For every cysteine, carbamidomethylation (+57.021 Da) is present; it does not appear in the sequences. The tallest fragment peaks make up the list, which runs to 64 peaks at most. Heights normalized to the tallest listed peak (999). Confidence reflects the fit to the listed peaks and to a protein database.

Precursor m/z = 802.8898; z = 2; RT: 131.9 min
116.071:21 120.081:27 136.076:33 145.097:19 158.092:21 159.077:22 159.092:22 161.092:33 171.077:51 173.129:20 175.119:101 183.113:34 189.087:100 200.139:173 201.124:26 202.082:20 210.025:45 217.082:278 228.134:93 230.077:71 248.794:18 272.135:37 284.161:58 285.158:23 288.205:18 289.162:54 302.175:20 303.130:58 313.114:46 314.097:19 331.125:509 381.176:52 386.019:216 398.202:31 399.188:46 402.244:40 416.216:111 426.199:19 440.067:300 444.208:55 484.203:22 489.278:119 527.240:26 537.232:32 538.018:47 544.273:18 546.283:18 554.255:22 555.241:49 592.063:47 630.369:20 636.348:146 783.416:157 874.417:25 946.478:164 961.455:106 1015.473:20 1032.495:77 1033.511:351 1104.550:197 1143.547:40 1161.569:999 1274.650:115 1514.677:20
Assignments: 175.119 is y1, 289.162 is y2, 402.244 is y3, 489.278 is y4, 636.348 is y5, 783.416 is y6, 946.478 is y7, 1033.511 is y8, 1104.550 is y9, 1161.569 is y10, 1274.650 is y11, 217.082 is b2, 331.125 is b3, 444.208 is b4, 158.092 is y1-NH3, 272.135 is y2-NH3, 313.114 is b3-H2O, 314.097 is b3-NH3, 426.199 is b4-H2O, 484.203 is b5-NH3, 554.255 is b6-H2O, 555.241 is b6-NH3, 189.087 is a2, 303.130 is a3, 416.216 is a4, 159.077 is AS internal, 173.129 is SL-CO internal, 183.113 is SL-H2O internal, 200.139 is NI-CO internal, 201.124 is SL internal, 202.082 is DN-CO internal, 228.134 is NI internal, 230.077 is DN internal, 285.158 is NIG internal, 120.081 is Imm-F, 136.076 is Imm-Y
Sequence: TDNIGASYFFSLNR - 0.99
Elemental formula: C72H105N19O23
Calculated monoisotopic mass: 1603.7631 Da
Precursor mass error: +1.2 ppm
Intensity explained: 75%
Backbone bonds with an ion: 12 of 13
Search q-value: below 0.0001
From protein: Uncharacterized protein (LtaPh_2719700, A0A640KKQ5)
Residues the ladder does not order: T1-D2

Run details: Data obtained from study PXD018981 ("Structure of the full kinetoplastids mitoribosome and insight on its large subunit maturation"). The study covers Leishmania tarentolae and Trypanosoma cruzi cruzi. The protease here was trypsin. Instrument of acquisition: Q Exactive.